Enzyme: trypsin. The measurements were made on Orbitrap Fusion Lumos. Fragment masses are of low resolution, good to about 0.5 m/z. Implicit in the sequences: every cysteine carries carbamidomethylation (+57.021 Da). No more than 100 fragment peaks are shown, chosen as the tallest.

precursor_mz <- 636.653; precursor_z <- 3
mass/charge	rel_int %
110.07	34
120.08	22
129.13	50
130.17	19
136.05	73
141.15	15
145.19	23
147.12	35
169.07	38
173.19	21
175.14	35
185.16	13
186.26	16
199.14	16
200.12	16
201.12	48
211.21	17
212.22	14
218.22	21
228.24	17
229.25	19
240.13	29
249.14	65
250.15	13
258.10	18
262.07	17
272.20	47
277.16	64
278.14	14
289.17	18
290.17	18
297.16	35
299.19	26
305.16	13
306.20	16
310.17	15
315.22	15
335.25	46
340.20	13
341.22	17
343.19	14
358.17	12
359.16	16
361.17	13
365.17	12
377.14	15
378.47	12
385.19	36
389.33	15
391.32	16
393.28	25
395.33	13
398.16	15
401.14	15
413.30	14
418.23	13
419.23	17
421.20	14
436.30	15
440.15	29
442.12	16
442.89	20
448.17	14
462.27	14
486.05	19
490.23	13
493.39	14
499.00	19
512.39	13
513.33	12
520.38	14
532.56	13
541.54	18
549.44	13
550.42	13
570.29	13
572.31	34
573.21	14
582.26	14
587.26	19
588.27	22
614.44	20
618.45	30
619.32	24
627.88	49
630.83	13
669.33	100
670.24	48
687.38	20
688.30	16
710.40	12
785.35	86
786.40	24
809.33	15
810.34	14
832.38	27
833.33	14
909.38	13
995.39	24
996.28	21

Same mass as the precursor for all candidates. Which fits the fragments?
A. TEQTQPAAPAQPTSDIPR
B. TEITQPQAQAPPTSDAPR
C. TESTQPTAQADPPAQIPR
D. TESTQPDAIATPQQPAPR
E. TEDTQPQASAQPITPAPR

TEQTQPAAPAQPTSDIPR, option A. Matching the b and y ions to the spectrum gives 12 for A, 9 for B, 8 for C, 6 for D and 6 for E.

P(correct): 0.99
Assignments: 785.35: y7 | 272.20: y2 | 385.19: y3 | 175.14: y1 | 786.40: y7+i | 995.39: b10 | 588.27: b5 | 587.26: y5 | 541.54: y10^2 | 359.16: b3 | 809.33: b8-H2O | 630.83: precursor-H2O^3 | 570.29: y5-NH3 or b5-H2O